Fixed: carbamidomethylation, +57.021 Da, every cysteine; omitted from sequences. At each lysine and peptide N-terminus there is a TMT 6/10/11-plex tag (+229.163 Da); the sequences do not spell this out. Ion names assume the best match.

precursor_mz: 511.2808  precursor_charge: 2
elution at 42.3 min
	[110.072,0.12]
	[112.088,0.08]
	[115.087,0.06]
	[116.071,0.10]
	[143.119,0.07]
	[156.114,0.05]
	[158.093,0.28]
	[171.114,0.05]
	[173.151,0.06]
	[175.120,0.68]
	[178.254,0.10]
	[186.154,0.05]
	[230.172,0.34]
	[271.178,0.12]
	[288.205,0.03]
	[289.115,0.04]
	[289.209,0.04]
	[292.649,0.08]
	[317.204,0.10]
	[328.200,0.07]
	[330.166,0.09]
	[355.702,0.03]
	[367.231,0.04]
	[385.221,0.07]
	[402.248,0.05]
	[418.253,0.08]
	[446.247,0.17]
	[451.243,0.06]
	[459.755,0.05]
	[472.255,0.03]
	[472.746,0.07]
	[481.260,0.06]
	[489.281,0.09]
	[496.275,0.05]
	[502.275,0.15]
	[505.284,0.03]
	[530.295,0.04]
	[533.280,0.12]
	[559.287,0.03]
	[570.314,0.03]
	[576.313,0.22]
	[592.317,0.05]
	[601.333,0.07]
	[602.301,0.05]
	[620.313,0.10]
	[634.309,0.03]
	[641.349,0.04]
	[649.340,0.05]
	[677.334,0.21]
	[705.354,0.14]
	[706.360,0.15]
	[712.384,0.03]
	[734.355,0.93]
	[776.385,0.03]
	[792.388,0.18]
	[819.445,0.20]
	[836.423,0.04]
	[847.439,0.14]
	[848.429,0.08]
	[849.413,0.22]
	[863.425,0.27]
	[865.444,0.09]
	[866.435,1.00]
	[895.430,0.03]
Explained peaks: 112.088 immonium R-NH3, 143.119 int. GL-CO, 158.093 y1-NH3, 171.114 int. GL, 175.120 y1, 230.172 whole tag, 271.178 y2-NH3, 288.205 y2, 289.115 int. SSGG, 289.209 a1, 317.204 b1, 328.200 y3-NH3, 385.221 y4-NH3, 402.248 y4, 418.253 a2, 446.247 b2, 472.255 y5-NH3, 489.281 y5, 502.275 prec-H2O 2+, 505.284 a3, 533.280 b3, 559.287 y6-NH3, 576.313 y6, 592.317 a4, 602.301 b4-H2O, 620.313 b4, 649.340 a5, 677.334 b5, 705.354 y7, 706.360 a6, 734.355 b6, 819.445 a7, 847.439 b7
Peptide: SESSGGLR
Posterior probability: 0.99
Lower-ranked matches: none close
Chemical formula: C38[13C]4H73N12[15N]O16
Theoretical neutral mass: 1020.5403 Da
Bonds covered: 7 of 7
Source protein: FAD linked oxidase domain protein (Dhaf_4518, B8FWM1)
Location: 147-154

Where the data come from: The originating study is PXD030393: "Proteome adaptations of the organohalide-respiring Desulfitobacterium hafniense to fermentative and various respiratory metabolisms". The sample derives from Desulfitobacterium hafniense DCB-2. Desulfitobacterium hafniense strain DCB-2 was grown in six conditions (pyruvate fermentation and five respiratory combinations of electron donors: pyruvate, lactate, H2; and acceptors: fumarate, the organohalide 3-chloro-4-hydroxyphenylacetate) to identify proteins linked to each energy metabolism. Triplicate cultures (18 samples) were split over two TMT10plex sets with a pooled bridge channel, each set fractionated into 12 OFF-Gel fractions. Experimental condition: strain: DCB-2; material: cells; extract: OFF-Gel peptide fraction; fraction: 07. The protease used was trypsin. The instrument was Orbitrap Fusion Lumos, and the fragmentation method was HCD.